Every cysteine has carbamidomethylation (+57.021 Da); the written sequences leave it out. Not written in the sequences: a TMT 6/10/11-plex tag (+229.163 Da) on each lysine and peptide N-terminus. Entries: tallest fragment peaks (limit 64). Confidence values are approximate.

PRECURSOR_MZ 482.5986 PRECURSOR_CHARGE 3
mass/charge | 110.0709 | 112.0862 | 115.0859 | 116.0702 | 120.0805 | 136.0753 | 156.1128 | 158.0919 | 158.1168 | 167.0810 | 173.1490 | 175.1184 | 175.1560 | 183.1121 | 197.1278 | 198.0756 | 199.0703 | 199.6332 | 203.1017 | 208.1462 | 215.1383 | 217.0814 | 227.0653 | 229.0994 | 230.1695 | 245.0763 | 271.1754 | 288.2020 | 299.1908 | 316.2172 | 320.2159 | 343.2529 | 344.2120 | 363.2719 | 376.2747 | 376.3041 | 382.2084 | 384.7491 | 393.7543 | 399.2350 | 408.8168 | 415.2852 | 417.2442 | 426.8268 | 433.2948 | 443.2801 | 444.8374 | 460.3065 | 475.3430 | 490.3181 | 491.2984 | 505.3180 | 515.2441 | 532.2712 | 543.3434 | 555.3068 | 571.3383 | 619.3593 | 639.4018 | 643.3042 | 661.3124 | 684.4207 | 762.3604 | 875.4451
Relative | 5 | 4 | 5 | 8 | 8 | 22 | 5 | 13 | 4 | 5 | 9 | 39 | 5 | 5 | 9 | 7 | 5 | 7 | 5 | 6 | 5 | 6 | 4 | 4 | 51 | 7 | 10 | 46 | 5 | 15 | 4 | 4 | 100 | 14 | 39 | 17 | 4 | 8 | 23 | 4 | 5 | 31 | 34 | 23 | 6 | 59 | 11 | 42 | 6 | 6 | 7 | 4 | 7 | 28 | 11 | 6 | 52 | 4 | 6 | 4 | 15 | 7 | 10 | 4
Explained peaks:
175.1184: y1 +R
288.2020: y2 +I
417.2442: y3 +E
532.2712: y4 +N(deam)
661.3124: y5 +E
762.3604: y6 +T
875.4451: y7 +L
344.2120: b1 +N
443.2801: b2 +V
571.3383: b3 +Q
684.4207: b4 +L
158.0919: y1-NH3
271.1754: y2-NH3
399.2350: y3-H2O
515.2441: y4-NH3
643.3042: y5-H2O
316.2172: a1
415.2852: a2
543.3434: a3
197.1278: int(LT-H2O)
215.1383: int(LT)
217.0814: int(EN(deam)-CO)
227.0653: int(EN(deam)-H2O)
245.0763: int(EN(deam))
112.0862: immonium R-NH3
230.1695: cleaved tag
Interpretation: NVQLTEN(deam)EIR
Confidence: 99%
PTMs: deamidation on N7 | Formula: C58[13C]4H105N16[15N]O22 | Monoisotopic mass: 1444.7725 Da | Matched intensity: 62% | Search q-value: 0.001 | From protein: Serine/threonine-protein phosphatase PP1-alpha catalytic subunit (PPP1CA, P62136) | Residues: 27-36 | Organism: Homo sapiens

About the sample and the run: Organism(s): Homo sapiens. The sample: strain: KKU-055; material: biliary tract cancer cells; extract: whole proteome. The digesting enzyme was trypsin. The experiment used Q Exactive as its mass spectrometer.